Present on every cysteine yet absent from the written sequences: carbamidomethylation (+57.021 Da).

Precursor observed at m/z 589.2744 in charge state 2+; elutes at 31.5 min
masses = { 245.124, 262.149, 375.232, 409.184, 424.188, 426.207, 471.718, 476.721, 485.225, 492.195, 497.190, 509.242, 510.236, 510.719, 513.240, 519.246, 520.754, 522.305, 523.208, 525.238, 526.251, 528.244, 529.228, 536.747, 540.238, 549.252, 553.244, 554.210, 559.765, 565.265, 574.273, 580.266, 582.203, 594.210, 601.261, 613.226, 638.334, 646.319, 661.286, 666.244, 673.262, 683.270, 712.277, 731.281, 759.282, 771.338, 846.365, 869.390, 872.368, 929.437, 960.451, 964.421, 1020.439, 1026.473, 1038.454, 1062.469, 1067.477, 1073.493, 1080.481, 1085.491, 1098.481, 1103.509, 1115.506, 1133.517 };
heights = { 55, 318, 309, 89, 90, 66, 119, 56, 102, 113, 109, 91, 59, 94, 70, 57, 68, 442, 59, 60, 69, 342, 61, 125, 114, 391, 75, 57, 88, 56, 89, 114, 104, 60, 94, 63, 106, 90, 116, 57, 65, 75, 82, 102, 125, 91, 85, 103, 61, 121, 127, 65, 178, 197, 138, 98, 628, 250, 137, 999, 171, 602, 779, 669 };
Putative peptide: SSITQDFISR with an aluminium ion in place of three protons (+23.958 Da); the site is not settled - 40%
Observed mass: 1176.534 Da
Ions assigned: y2 = 262.149, y3 = 375.232, y4 = 522.305, y5 = 661.286, y2-NH3 = 245.124, y6-H2O = 771.338, y7-H2O = 872.368, y9-NH3 = 1073.493, y9-H2O++ = 536.747, precursor-H2O++ = 580.266

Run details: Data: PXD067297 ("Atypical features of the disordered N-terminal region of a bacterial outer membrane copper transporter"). Organism(s): Caulobacter vibrioides NA1000. Sample details: strain: NA1000; medium: PYE. The digestion used trypsin. Acquisition was done on timsTOF Pro.